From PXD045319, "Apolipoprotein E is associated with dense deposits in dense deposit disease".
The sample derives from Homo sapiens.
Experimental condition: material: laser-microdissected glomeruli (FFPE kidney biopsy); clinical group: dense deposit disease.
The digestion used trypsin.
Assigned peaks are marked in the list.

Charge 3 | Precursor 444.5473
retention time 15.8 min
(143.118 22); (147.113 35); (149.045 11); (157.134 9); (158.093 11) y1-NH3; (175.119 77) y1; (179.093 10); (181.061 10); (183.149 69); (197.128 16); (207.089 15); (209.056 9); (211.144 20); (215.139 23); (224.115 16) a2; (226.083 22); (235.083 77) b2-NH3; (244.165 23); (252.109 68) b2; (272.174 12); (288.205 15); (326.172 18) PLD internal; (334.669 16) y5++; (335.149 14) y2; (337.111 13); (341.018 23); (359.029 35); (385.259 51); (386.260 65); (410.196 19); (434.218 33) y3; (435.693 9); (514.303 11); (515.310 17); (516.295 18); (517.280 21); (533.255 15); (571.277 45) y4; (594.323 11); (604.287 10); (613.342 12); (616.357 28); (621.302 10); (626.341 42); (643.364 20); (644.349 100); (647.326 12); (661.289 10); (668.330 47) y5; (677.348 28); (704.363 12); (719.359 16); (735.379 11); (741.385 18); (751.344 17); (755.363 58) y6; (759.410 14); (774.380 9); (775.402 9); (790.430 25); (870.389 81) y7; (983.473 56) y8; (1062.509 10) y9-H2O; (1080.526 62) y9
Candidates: {"NHPLDSPHVC(cam)R": "very strong"}
Intensity explained: 40%
Protein match: Laminin subunit alpha-5 (LAMA5, O15230)
Residues: 417-427
Species: Homo sapiens
Order not shown by the fragments: N1-H2